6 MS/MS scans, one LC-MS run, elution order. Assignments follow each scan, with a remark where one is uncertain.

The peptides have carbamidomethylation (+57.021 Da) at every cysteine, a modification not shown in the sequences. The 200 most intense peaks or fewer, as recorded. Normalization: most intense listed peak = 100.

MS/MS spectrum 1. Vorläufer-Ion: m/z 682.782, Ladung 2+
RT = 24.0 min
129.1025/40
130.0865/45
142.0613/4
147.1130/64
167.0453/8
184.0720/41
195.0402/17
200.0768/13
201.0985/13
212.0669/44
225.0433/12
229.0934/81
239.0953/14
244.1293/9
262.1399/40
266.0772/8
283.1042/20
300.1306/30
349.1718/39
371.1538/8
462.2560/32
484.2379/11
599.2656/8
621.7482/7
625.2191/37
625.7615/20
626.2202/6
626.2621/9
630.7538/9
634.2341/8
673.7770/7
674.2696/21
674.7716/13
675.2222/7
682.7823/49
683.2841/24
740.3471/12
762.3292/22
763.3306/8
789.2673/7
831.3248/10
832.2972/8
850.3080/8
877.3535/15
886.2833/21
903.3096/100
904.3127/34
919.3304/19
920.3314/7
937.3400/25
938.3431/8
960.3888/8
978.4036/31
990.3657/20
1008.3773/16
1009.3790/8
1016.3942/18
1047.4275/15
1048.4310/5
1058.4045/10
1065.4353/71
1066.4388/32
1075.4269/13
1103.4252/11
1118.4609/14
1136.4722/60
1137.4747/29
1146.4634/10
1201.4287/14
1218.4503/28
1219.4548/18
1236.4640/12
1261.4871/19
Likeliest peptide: NNASTDYDLSDK and a sodium ion in place of a proton (+21.982 Da), position not fixed by the fragments
How sure: 0.90
Competing matches: none found
Protein match: Large ribosomal subunit protein uL3 (RPL3, P39023)
Protein positions: 301-312
Peak assignments: y1-H2O+ (129.1025), y1-NH3+ (130.0865), y1+ (147.1130), a2+ (201.0985), b2-NH3+ (212.0669), b2+ (229.0934), y2-H2O+ (244.1293), y2+ (262.1399), b3-NH3+ (283.1042), b3+ (300.1306), y3+ (349.1718), y4+ (462.2560), y5+ (599.2656), y11++ (625.7615), y11++ iso1 (626.2621), prec-H2O++ (673.7770), prec-NH3++ (674.2696), prec-NH3++ iso1 (674.7716), prec++ (682.7823), prec++ iso1 (683.2841), y6+ (762.3292), y6+ iso1 (763.3306), y7+ (877.3535), b8-NH3+ (886.2833), b8+ (903.3096), b8+ iso1 (904.3127), y8-H2O+ (960.3888), y8+ (978.4036), b9+ (1016.3942), y9-H2O+ (1047.4275), y9-H2O+ iso1 (1048.4310), y9+ (1065.4353), y9+ iso1 (1066.4388), a10+ (1075.4269), b10+ (1103.4252), y10-H2O+ (1118.4609), y10+ (1136.4722), y10+ iso1 (1137.4747), b11-NH3+ (1201.4287), b11+ (1218.4503), b11+ iso1 (1219.4548)

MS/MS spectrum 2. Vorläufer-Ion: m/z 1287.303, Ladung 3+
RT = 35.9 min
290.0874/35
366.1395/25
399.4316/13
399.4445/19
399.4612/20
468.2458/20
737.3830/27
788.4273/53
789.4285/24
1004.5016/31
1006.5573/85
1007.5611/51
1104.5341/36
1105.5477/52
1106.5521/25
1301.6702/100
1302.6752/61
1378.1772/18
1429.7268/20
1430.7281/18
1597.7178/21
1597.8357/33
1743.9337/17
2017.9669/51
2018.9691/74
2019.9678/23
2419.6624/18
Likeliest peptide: SSVKT[Phospho]PEPVVPTAPELQPSTSTDQPVTSEPTSQVTR via the M+2 peak
How sure: 0.25
Competing matches: S[Phospho]SVKTPEPVVPTAPELQPSTSTDQPVTSEPTSQVTR via the M+2 peak (prob. 0.15); SS[Phospho]VKTPEPVVPTAPELQPSTSTDQPVTSEPTSQVTR via the M+2 peak (prob. 0.15)
Same sequence; the site is what is uncertain.
Peak assignments under the best match: int PELQ (468.2458), y7+ (788.4273), y7+ iso1 (789.4285), y9+ (1004.5016), b10-H3PO4+ (1006.5573), b10-H3PO4+ iso1 (1007.5611), b10+ (1104.5341), y10+ (1105.5477), y10+ iso1 (1106.5521), y12+ (1301.6702), y12+ iso1 (1302.6752), y13+ (1429.7268), y13+ iso1 (1430.7281), y19+ (2017.9669), y19+ iso1 (2018.9691), y19+ iso2 (2019.9678)

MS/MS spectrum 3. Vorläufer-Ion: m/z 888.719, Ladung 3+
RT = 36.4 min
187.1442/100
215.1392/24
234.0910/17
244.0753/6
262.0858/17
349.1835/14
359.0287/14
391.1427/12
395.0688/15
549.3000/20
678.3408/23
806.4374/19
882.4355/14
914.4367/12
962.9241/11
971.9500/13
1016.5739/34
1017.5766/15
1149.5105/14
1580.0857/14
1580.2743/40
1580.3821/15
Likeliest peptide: TICTFDSSGFESM[Oxidation]S[Phospho]PIKETVSSR via the M+2 peak
How sure: 0.55
Competing matches: TICTFDSSGFES[Phospho]M[Oxidation]SPIKETVSSR via the M+2 peak (prob. 0.15); TICTFDS[Phospho]SGFESM[Oxidation]SPIKETVSSR via the M+2 peak (prob. 0.10); TICTFDSS[Phospho]GFESM[Oxidation]SPIKETVSSR via the M+2 peak (prob. 0.10)
Same sequence; the site is what is uncertain.
Protein match: Cell division cycle-associated protein 2 (CDCA2, Q69YH5)
Protein positions: 923-945
Peak assignments under the best match: a2+ (187.1442), b2+ (215.1392), int CT-CO (234.0910), int CT-H2O (244.0753), int CT (262.0858), y3+ (349.1835), y5+ (549.3000), y6+ (678.3408), y7+ (806.4374), y17++ (962.9241), y9+ (1016.5739), y9+ iso1 (1017.5766)

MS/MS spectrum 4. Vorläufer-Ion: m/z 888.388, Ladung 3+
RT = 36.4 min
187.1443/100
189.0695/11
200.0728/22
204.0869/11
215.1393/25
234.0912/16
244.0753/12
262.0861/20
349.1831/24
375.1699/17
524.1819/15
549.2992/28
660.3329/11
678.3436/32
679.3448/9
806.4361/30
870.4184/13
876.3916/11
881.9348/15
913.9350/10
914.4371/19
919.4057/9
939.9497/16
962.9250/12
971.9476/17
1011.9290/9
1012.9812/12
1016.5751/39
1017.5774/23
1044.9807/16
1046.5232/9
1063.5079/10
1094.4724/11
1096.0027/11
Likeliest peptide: TICTFDSSGFESM[Oxidation]S[Phospho]PIKETVSSR via the M+1 peak
How sure: 0.55
Competing matches: TICTFDSSGFES[Phospho]M[Oxidation]SPIKETVSSR via the M+1 peak (prob. 0.20); TICTFDSS[Phospho]GFESM[Oxidation]SPIKETVSSR via the M+1 peak (prob. 0.15)
Same sequence; the site is what is uncertain.
Protein match: Cell division cycle-associated protein 2 (CDCA2, Q69YH5)
Protein positions: 923-945
Peak assignments under the best match: a2+ (187.1443), b2+ (215.1393), int CT-CO (234.0912), int CT-H2O (244.0753), int CT (262.0861), y3+ (349.1831), b3+ (375.1699), int CTFD (524.1819), y5+ (549.2992), y6-H2O+ (660.3329), y6+ (678.3436), y6+ iso1 (679.3448), y7+ (806.4361), y16-H3PO4++ (870.4184), y17-H3PO4++ (913.9350), y17-H3PO4++ iso1 (914.4371), y16++ (919.4057), y17++ (962.9250), y18-NH3++ (1011.9290), y9+ (1016.5751), y9+ iso1 (1017.5774), y19-H3PO4++ (1044.9807)

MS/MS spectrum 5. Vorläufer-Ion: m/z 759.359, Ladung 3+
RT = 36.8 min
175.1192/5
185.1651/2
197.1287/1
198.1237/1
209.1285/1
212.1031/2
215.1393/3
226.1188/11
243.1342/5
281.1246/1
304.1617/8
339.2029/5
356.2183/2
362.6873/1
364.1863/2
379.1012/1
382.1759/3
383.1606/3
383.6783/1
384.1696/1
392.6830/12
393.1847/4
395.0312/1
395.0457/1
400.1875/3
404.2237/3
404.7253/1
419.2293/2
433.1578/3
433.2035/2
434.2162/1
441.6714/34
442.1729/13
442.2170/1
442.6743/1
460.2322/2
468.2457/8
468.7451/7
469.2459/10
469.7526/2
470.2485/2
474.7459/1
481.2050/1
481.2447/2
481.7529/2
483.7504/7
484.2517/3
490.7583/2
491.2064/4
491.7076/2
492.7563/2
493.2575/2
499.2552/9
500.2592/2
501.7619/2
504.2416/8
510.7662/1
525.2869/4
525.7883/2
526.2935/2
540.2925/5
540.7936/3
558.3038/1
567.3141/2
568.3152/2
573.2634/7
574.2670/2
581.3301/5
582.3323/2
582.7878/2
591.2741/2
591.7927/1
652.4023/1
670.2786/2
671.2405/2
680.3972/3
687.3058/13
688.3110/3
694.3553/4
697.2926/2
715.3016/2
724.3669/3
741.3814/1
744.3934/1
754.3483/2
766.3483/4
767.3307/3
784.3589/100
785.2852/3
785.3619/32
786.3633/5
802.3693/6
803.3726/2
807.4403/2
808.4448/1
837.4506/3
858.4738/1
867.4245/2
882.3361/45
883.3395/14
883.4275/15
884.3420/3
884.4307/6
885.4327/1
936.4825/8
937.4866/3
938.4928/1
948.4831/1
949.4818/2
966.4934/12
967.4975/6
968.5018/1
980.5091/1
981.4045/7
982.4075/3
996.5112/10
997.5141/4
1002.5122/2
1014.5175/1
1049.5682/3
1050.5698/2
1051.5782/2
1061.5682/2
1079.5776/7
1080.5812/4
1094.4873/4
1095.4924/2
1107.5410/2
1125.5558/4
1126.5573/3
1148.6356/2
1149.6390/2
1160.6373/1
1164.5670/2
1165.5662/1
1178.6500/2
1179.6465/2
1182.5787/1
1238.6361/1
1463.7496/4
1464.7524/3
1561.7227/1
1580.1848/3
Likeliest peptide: unassigned

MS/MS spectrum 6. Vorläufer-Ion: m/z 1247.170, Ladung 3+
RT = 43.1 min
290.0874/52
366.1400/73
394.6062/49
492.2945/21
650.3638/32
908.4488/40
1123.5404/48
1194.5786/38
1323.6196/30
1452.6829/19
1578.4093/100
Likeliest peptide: TETES[Phospho]EEEEEVALDNEDEEQEASQEESAGFLR via the M+1 peak
How sure: 0.30
Competing matches: TET[Phospho]ESEEEEEVALDNEDEEQEASQEESAGFLR via the M+1 peak (prob. 0.15); T[Phospho]ETESEEEEEVALDNEDEEQEASQEESAGFLR via the M+1 peak (prob. 0.10)
Same sequence; the site is what is uncertain.
Peak assignments under the best match: y4+ (492.2945), y6+ (650.3638), y8+ (908.4488), y10+ (1123.5404), y11+ (1194.5786), y12+ (1323.6196)

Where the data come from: Organism(s): Homo sapiens. Experimental condition: strain: U2OS; material: cells; genotype: stable HA-RelA expression; treatment: vehicle (DMSO); dose: 0.1% DMSO; time: 120 min; medium: DMEM with 10% FBS; extract: anti-HA RelA immunoprecipitation, TiO2 phosphopeptide enrichment. Digestion enzyme: trypsin. Precursors were fragmented using HCD; instrument: Q Exactive HF.